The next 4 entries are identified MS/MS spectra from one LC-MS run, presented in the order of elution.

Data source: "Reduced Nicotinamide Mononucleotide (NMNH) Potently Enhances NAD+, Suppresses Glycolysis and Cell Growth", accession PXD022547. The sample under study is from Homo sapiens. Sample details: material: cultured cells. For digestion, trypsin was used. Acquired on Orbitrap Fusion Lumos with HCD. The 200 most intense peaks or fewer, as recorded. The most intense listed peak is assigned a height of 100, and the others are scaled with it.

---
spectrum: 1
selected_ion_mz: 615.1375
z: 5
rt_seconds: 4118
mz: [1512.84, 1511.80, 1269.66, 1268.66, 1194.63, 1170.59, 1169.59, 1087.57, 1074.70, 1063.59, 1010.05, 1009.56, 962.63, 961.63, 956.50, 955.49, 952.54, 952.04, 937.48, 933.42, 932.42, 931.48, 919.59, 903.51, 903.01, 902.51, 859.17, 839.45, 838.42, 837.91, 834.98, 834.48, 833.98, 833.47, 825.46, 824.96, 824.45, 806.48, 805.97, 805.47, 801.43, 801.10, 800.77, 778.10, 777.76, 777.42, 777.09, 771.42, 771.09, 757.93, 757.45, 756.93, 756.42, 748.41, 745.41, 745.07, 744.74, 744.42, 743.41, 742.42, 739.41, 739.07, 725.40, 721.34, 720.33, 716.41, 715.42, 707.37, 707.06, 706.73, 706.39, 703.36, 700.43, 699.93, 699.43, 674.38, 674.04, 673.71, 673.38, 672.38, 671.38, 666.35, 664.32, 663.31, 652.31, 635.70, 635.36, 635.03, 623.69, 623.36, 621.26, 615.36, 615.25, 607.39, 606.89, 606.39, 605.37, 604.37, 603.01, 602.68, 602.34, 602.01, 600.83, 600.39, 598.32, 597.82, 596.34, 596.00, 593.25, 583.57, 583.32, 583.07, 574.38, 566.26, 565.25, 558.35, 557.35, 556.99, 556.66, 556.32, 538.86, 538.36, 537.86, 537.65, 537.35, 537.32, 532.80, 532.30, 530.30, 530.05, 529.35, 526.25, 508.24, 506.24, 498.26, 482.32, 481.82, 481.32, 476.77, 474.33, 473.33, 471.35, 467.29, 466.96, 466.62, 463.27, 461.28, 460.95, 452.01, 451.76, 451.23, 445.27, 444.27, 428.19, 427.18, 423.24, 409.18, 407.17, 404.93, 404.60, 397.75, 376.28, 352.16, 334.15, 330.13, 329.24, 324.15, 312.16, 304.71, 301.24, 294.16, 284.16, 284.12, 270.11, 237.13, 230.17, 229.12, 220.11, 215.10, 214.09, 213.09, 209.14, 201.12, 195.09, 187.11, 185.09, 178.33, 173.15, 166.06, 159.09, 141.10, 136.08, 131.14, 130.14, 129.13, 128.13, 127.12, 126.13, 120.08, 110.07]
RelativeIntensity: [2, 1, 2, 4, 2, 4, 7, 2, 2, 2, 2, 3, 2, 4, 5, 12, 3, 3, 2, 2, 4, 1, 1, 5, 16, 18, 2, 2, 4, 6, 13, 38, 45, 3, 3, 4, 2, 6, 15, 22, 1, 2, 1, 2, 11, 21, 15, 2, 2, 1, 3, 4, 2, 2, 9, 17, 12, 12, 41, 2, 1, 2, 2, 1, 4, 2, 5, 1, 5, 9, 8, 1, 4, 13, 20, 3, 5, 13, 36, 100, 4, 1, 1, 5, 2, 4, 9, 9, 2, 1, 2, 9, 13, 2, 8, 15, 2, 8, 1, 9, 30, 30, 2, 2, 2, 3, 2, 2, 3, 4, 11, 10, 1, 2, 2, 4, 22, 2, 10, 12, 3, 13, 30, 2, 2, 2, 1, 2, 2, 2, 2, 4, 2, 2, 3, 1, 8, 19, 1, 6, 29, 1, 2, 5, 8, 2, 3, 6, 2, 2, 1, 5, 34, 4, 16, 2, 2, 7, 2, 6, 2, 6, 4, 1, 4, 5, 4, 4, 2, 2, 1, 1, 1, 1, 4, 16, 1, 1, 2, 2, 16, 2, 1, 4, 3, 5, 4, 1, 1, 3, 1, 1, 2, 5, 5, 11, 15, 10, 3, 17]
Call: [TMT6plex]-VDIDAPDVDVHGPDWHLK[TMT6plex]MPK[TMT6plex]
Confidence: 0.99
Could also be: -
Fragment matches: y_1 (376.28), y_2 (473.33), y_3 (604.37), y_4 (961.63), y_4 2+ (481.32), y_5 2+ (537.86), y_6 2+ (606.39), y_6 3+ (404.60), y_7 2+ (699.43), y_7 3+ (466.62), y_9 2+ (805.47), y_9 3+ (537.32), y_10 2+ (833.98), y_10 3+ (556.32), y_11 2+ (902.51), y_11 3+ (602.01), y_12 2+ (952.04), y_12 3+ (635.03), y_13 2+ (1009.56), y_14 3+ (706.39), y_15 3+ (744.74), y_16 3+ (777.09), y_17 3+ (800.77), b_1 (329.24), b_2 (444.27), b_3 (557.35), b_4 (672.38), b_5 (743.41), b_7 (955.49), b_9 (1169.59), b_10 (1268.66), b_11 2+ (703.36), b_14 2+ (837.91), b_5-H2O (725.40), b_7-H2O (937.48), a_1 (301.24), a_3 (529.35), a_5 (715.42), int PD-CO (185.09), int DV-CO (187.11), int HG (195.09), int DI-CO (201.12), int VH-CO (209.14), int PD (213.09), int DV (215.10), int DI (229.12), int VH (237.13), int GPD (270.11), int DAP (284.12), int VHG (294.16), int PDV (312.16), int WH (324.15), int DVD (330.13), int DVH (352.16), int HGPD (407.17), int PDVD (427.18), int VDVH (451.23), int LK[TMT6plex] (471.35), int PDVDV (526.25), int PDVDVH (663.31), H immonium (110.07), W immonium (159.09), intact tag (230.17), tag reporter (126.13), tag reporter (127.12), tag reporter (128.13), tag reporter (129.13), tag reporter (130.14), tag reporter (131.14), int PD isotope (214.09), y_6 3+ isotope (404.93), int PDVD isotope (428.19), b_2 isotope (445.27), y_7 3+ isotope (466.96), y_7 3+ 2nd isotope (467.29), y_2 isotope (474.33), y_4 2+ isotope (481.82), y_4 2+ 2nd isotope (482.32), y_9 3+ isotope (537.65), y_5 2+ isotope (538.36), y_5 2+ 2nd isotope (538.86), y_10 3+ isotope (556.66), y_10 3+ 2nd isotope (556.99), b_3 isotope (558.35), y_11 3+ isotope (602.34), y_11 3+ 2nd isotope (602.68), y_11 3+ 3rd isotope (603.01), y_6 2+ isotope (606.89), y_12 3+ isotope (635.36), y_12 3+ 2nd isotope (635.70), int PDVDVH isotope (664.32), b_4 isotope (673.38), b_4 2nd isotope (674.38), y_7 2+ isotope (699.93), y_7 2+ 2nd isotope (700.43), y_14 3+ isotope (706.73), y_14 3+ 2nd isotope (707.06), b_5 isotope (744.42), y_15 3+ isotope (745.07), y_15 3+ 2nd isotope (745.41), y_16 3+ isotope (777.42), y_16 3+ 2nd isotope (777.76), y_16 3+ 3rd isotope (778.10), y_17 3+ isotope (801.10), y_17 3+ 2nd isotope (801.43), y_9 2+ isotope (805.97), y_9 2+ 2nd isotope (806.48), y_10 2+ isotope (834.48), y_10 2+ 2nd isotope (834.98), b_14 2+ isotope (838.42), y_11 2+ isotope (903.01), y_11 2+ 2nd isotope (903.51), y_12 2+ isotope (952.54), b_7 isotope (956.50), y_4 isotope (962.63), y_13 2+ isotope (1010.05), b_9 isotope (1170.59), b_10 isotope (1269.66)

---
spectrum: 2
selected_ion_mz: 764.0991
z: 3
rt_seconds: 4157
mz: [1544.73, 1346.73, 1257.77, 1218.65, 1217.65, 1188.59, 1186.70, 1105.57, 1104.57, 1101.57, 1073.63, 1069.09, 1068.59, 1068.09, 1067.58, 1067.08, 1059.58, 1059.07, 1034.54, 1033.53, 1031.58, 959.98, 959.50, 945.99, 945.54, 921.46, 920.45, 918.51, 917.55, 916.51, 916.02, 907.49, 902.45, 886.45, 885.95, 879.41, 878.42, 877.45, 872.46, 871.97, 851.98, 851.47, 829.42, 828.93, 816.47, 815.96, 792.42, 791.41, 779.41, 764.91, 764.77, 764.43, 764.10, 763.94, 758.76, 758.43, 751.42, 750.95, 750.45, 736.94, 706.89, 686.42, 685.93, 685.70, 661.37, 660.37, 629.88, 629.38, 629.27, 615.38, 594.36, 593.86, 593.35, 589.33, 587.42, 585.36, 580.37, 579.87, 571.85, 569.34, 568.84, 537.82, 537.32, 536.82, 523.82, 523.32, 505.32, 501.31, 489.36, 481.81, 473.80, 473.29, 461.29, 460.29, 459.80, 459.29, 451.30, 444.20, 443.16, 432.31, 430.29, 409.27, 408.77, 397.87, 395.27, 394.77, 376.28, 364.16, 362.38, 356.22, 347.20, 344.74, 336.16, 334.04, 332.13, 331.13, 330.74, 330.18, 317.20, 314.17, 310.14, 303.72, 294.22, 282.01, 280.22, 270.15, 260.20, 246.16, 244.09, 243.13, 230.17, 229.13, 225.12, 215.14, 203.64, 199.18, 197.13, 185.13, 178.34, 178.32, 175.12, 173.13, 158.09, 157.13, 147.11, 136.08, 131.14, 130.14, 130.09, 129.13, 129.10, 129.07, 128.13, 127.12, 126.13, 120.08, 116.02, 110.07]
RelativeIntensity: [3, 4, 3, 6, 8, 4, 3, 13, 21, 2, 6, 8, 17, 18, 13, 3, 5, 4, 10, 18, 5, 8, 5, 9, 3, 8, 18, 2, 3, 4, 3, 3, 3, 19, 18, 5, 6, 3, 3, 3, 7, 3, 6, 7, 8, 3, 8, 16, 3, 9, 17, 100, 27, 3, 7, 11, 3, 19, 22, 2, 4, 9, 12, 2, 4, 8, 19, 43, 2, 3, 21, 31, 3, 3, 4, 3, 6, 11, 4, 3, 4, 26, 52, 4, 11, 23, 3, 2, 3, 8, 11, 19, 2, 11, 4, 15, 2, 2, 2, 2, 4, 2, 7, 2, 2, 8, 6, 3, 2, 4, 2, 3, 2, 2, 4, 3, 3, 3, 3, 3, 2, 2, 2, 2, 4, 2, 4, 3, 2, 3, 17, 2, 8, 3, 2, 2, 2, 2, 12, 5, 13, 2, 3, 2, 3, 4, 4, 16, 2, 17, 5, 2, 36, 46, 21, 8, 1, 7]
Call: [TMT6plex]-K[TMT6plex]TQEQLALEMAELTAR
Confidence: 0.99
Could also be: -
Fragment matches: y_1 (175.12), y_2 (246.16), y_3 (347.20), y_4 (460.29), y_5 (589.33), y_6 (660.37), y_7 (791.41), y_8 (920.45), y_9 (1033.53), y_10 (1104.57), y_11 (1217.65), b_1 (587.42), b_1 2+ (294.22), b_2 2+ (344.74), b_3 2+ (408.77), b_4 2+ (473.29), b_5 (1073.63), b_5 2+ (537.32), b_6 (1186.70), b_6 2+ (593.86), b_7 (1257.77), b_7 2+ (629.38), b_8 2+ (685.93), b_9 2+ (750.45), b_10 2+ (815.96), b_11 2+ (851.47), b_12 2+ (916.02), y_1-NH3 (158.09), y_2-NH3 (229.13), y_3-NH3 (330.18), y_8-H2O (902.45), b_6-NH3 2+ (585.36), b_12-NH3 2+ (907.49), parent-NH3 3+ (758.43), parent 3+ (764.10), int LA-CO (157.13), int LA (185.13), int LT-H2O (197.13), int LT (215.14), int LE-H2O (225.12), int LE (243.13), int ALE (314.17), int EMA (332.13), intact tag (230.17), tag reporter (126.13), tag reporter (127.12), tag reporter (128.13), tag reporter (129.13), tag reporter (130.14), tag reporter (131.14), b_3 2+ isotope (409.27), y_4 isotope (461.29), b_4 2+ isotope (473.80), b_5 2+ isotope (537.82), b_6 2+ isotope (594.36), b_7 2+ isotope (629.88), y_6 isotope (661.37), b_8 2+ isotope (686.42), b_9 2+ isotope (750.95), parent-NH3 3+ isotope (758.76), y_7 isotope (792.42), b_12 2+ isotope (916.51), y_8 isotope (921.46), y_9 isotope (1034.54), y_10 isotope (1105.57), y_11 isotope (1218.65)

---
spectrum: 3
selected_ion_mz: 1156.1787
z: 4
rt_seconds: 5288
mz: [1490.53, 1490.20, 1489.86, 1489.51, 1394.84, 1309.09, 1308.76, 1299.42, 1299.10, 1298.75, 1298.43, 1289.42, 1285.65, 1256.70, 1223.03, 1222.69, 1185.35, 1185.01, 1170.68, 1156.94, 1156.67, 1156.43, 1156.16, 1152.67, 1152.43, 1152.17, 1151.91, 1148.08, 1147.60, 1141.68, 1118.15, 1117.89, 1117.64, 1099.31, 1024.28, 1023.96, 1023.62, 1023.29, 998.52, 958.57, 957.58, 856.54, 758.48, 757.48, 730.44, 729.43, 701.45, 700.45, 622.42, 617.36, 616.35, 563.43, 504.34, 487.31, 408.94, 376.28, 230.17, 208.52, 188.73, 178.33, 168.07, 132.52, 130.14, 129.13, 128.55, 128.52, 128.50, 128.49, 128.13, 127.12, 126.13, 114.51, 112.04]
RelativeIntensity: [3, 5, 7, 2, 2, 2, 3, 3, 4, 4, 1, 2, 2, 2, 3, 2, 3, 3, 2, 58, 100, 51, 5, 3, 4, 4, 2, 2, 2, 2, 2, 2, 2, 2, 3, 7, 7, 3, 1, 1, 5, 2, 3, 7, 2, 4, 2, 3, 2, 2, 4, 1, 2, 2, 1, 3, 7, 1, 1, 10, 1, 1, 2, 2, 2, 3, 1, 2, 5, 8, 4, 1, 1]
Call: [TMT6plex]-SLGEIPIVESEIK[TMT6plex]K[TMT6plex]EAGELK[TMT6plex]PEEEITVGPVQK[TMT6plex]
Confidence: 0.90
Could also be: -
Fragment matches: y_1 (376.28), y_2 (504.34), y_4 (700.45), y_5 (757.48), y_6 (856.54), y_7 (957.58), y_27 3+ (1298.43), b_3 (487.31), b_4 (616.35), b_5 (729.43), b_20 3+ (1023.29), b_23 3+ (1141.68), parent-NH3 4+ (1151.91), intact tag (230.17), tag reporter (126.13), tag reporter (127.12), tag reporter (128.13), tag reporter (129.13), tag reporter (130.14), y_4 isotope (701.45), b_5 isotope (730.44), y_5 isotope (758.48), b_20 3+ isotope (1023.62), b_20 3+ 2nd isotope (1023.96), parent-NH3 4+ isotope (1152.17), parent-NH3 4+ 2nd isotope (1152.43), parent-NH3 4+ 3rd isotope (1152.67)

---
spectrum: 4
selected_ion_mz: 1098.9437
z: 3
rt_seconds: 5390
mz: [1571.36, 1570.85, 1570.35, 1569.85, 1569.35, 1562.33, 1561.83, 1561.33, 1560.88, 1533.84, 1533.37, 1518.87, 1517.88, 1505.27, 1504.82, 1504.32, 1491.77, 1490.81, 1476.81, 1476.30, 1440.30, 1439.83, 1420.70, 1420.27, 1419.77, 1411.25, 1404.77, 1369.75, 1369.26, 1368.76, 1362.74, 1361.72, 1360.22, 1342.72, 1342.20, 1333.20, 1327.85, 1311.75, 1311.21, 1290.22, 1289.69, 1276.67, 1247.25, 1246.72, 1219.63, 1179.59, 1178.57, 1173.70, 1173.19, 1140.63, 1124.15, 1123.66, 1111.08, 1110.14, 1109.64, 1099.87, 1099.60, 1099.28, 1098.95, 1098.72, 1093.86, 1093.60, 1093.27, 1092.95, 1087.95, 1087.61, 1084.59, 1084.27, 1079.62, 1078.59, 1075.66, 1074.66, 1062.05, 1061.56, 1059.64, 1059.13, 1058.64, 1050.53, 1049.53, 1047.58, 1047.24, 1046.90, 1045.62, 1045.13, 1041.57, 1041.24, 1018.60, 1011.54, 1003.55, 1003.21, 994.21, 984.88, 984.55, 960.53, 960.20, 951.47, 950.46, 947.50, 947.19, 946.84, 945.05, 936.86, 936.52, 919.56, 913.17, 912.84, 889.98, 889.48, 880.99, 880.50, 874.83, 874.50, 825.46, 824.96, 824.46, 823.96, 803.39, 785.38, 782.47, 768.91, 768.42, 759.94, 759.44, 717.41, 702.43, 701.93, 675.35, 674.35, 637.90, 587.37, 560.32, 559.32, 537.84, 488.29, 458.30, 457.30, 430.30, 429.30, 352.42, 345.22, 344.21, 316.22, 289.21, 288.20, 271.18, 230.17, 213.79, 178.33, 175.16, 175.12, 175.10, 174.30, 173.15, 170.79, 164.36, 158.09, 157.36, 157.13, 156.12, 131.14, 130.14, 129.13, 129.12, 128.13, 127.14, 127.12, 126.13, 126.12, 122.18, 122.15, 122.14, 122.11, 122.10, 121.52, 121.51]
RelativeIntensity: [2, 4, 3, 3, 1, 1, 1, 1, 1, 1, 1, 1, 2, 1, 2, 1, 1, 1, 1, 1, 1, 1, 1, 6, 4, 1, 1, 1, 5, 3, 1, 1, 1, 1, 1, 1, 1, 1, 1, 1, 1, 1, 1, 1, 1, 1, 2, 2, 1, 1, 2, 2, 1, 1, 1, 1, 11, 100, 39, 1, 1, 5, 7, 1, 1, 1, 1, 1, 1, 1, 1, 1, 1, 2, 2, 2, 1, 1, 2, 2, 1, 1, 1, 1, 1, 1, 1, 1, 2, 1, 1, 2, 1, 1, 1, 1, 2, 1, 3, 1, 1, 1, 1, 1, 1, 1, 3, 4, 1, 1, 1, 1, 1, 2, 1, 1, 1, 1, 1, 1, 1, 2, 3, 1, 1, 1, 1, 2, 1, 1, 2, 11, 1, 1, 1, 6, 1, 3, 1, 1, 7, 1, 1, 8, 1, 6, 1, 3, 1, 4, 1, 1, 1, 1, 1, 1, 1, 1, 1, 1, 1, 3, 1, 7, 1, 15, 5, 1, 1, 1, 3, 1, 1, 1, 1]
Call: [TMT6plex]-NLPYK[TMT6plex]VTQDELK[TMT6plex]EVFEDAAEIR
Confidence: 0.99
Could also be: -
Fragment matches: y_1 (175.12), y_2 (288.20), y_4 (488.29), y_5 (559.32), y_6 (674.35), y_7 (803.39), y_8 (950.46), y_9 (1049.53), y_10 (1178.57), y_11 2+ (768.42), y_12 2+ (824.96), y_13 2+ (889.48), y_17 2+ (1111.08), y_20 2+ (1419.77), y_20 3+ (946.84), y_21 2+ (1476.30), y_21 3+ (984.55), b_1 (344.21), b_2 (457.30), b_4 (717.41), b_5 (1074.66), b_5 2+ (537.84), b_6 2+ (587.37), b_7 2+ (637.90), b_8 2+ (701.93), b_9 (1517.88), b_9 2+ (759.44), b_10 2+ (823.96), b_11 2+ (880.50), b_12 2+ (1059.13), b_13 2+ (1123.66), b_14 2+ (1173.19), b_15 2+ (1246.72), b_17 2+ (1368.76), b_20 2+ (1504.32), b_21 2+ (1560.88), y_1-NH3 (158.09), y_2-NH3 (271.18), y_7-H2O (785.38), y_19-NH3 2+ (1362.74), y_20-NH3 2+ (1411.25), a_1 (316.22), a_2 (429.30), parent-H2O 3+ (1092.95), parent-NH3 3+ (1093.27), parent 3+ (1098.95), intact tag (230.17), tag reporter (126.12), tag reporter (126.13), tag reporter (127.12), tag reporter (128.13), tag reporter (129.13), tag reporter (130.14), tag reporter (131.14), y_2 isotope (289.21), b_1 isotope (345.22), b_2 isotope (458.30), y_5 isotope (560.32), y_6 isotope (675.35), b_8 2+ isotope (702.43), b_9 2+ isotope (759.94), b_10 2+ isotope (824.46), y_12 2+ isotope (825.46), y_13 2+ isotope (889.98), y_20 3+ isotope (947.19), y_8 isotope (951.47), y_21 3+ isotope (984.88), y_9 isotope (1050.53), b_12 2+ isotope (1059.64), b_5 isotope (1075.66), parent-NH3 3+ isotope (1093.60), parent 3+ isotope (1099.28), b_13 2+ isotope (1124.15), b_17 2+ isotope (1369.26), b_17 2+ 2nd isotope (1369.75), y_20 2+ isotope (1420.27), y_21 2+ isotope (1476.81), b_20 2+ isotope (1504.82), b_9 isotope (1518.87)